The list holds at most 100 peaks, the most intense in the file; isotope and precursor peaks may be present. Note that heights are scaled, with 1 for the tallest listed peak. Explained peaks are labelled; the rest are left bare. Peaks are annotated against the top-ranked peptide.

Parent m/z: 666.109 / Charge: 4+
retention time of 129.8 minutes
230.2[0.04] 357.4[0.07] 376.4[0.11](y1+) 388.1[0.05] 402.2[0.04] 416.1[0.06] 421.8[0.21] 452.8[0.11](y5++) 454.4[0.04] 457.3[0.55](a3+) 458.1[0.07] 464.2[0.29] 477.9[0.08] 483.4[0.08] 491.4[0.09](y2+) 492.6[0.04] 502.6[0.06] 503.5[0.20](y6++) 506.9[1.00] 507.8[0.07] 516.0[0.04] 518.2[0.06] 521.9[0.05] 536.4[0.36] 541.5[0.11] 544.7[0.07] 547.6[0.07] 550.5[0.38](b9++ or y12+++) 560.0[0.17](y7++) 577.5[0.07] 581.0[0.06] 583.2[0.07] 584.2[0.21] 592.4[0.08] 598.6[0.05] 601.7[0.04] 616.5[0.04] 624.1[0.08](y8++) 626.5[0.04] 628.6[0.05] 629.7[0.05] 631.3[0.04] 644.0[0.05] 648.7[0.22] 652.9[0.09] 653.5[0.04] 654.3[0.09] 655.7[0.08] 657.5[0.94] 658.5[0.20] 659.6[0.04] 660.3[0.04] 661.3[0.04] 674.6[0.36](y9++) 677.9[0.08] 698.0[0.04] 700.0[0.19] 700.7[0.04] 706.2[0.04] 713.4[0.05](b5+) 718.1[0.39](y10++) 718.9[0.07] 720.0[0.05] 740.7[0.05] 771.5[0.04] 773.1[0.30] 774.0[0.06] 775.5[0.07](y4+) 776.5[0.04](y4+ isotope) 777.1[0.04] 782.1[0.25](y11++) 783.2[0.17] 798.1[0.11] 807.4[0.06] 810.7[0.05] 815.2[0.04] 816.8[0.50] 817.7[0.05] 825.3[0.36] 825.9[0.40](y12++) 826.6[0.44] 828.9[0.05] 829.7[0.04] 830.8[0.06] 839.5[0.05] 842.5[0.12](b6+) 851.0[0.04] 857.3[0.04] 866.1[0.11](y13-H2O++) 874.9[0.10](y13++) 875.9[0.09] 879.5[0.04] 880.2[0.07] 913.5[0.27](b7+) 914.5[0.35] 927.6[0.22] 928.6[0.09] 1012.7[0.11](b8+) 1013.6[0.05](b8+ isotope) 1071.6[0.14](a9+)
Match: (tmt)-ALALDEAVSQSTQITEFHDK(tmt) 0.99
Mods: a TMT 6/10/11-plex tag on the N-terminus and a TMT 6/10/11-plex tag on K20 | Molecular formula: C111[13C]8H191N27[15N]2O39 | Explained intensity: 30% | Backbone bonds with an ion: 14 of 19 | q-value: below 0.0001 | Protein match: Microtubule-actin cross-linking factor 1, isoforms 6/7 (MACF1, O94854) | Protein positions: 2007-2026 | Organism: Homo sapiens | Measured neutral mass: 2660.407 Da | Residues the ladder does not order: A1-D5, F17-H18

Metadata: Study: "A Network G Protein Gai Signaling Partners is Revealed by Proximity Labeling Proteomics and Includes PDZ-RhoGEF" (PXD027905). The sample was sourced from Homo sapiens. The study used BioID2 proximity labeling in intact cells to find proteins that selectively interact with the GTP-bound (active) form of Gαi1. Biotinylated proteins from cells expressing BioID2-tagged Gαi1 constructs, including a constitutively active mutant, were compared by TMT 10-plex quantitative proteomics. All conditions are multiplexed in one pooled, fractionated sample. Digestion protease: trypsin. Mass spectrometer Orbitrap Fusion, fragmentation CID. Expect fragment mass errors of up to 0.5 m/z.